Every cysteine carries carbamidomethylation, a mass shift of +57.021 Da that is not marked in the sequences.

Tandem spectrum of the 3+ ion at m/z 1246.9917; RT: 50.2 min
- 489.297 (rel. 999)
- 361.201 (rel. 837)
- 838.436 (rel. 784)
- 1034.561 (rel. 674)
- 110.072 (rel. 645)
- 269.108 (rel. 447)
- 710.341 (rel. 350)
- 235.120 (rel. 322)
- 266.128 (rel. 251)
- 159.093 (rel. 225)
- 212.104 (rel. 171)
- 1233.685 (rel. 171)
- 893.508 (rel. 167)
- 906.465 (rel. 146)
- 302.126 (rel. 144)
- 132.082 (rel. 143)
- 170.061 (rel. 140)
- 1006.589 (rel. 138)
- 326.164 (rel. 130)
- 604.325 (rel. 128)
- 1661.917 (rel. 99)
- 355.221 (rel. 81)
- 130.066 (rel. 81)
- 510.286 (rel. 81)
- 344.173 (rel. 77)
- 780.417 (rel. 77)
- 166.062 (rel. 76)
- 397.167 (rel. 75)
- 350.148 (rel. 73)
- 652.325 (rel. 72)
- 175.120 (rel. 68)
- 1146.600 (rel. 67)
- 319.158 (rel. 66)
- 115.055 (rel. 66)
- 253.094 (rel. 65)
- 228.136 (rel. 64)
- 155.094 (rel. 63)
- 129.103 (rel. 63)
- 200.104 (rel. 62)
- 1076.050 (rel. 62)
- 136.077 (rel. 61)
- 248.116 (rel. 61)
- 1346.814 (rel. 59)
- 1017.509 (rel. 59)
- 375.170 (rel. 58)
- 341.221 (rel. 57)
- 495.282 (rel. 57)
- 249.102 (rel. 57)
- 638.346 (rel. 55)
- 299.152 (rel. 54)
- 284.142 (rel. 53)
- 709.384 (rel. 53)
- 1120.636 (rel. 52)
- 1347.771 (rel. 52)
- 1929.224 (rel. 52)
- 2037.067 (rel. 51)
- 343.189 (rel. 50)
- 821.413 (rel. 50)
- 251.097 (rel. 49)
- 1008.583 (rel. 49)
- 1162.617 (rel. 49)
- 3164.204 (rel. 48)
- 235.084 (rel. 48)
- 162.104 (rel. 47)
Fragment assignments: imm. H = 110.072, y1-H2O = 129.103, imm. Y = 136.077, imm. W = 159.093, int(QA) = 200.104, int(PN) = 212.104, int(LGG) = 228.136, int(PH) = 235.120, int(HD) = 253.094, int(HQ) = 266.128, int(MH) = 269.108, int(LLGG) = 341.221, int(WR) = 343.189, int(PHD) = 350.148, b3-H2O = 355.221, int(PNY) = 375.170, int(MHQ) = 397.167, y3 = 489.297, b9-NH3^2 = 495.282, b4 = 510.286, y4 = 604.325, b5 = 638.346, b6 = 709.384, b7 = 780.417, y6-NH3 = 821.413, y6 = 838.436, b8 = 893.508, b9 = 1006.589, y8 = 1034.561, b11 = 1120.636, y9 = 1162.617, b13 = 1346.814
Proposed sequence: KLMHQAALLGGLIQDAPNYGWEVAQPVPHDWRK - fairly confident, 90%
Modifications: none
Formula: C171H260N48O45S
Calculated monoisotopic mass: 3737.9253 Da
Bond coverage: 13 of 32
From protein: Thioredoxin reductase 2, mitochondrial (TXNRD2, Q9NNW7)
Protein positions: 95-127
Order taken from the database: K1-H4, Q14-A24, P26-V27, P28-H29, W31-K33

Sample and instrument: Sample: Homo sapiens. The sample was digested using trypsin. The experiment used HCD for fragmentation.